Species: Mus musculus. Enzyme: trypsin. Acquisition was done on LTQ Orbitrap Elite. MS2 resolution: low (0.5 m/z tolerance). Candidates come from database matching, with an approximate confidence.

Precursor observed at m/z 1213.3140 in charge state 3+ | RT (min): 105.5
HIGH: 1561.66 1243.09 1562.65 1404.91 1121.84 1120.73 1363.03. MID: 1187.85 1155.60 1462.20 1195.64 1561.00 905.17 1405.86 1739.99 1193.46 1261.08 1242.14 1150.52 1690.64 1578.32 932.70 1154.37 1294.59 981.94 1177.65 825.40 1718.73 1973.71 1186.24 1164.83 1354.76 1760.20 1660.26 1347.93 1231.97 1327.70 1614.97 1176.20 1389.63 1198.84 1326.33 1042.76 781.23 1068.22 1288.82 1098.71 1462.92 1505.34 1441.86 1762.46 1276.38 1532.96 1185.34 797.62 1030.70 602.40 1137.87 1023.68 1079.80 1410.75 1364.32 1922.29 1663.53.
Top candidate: LIASVADDEAAVPNNK(+57.02)ITVVGVGQVGMAC(+57.02)AISILGK - very weak
Observed mass: 3636.920 Da
Peak assignments: 781.23 = y16²⁺; 932.70 = y9; 1030.70 = b20-H2O²⁺; 1068.22 = b21²⁺; 1079.80 = y21²⁺; 1120.73 = y11; 1155.60 = b12; 1242.14 = y24²⁺; 1327.70 = y26²⁺; 1347.93 = y13; 1363.03 = y27²⁺; 1389.63 = b28²⁺; 1404.91 = y14; 1405.86 = y14 isotope; 1462.92 = b15-H2O; 1561.00 = y16; 1561.66 = b31²⁺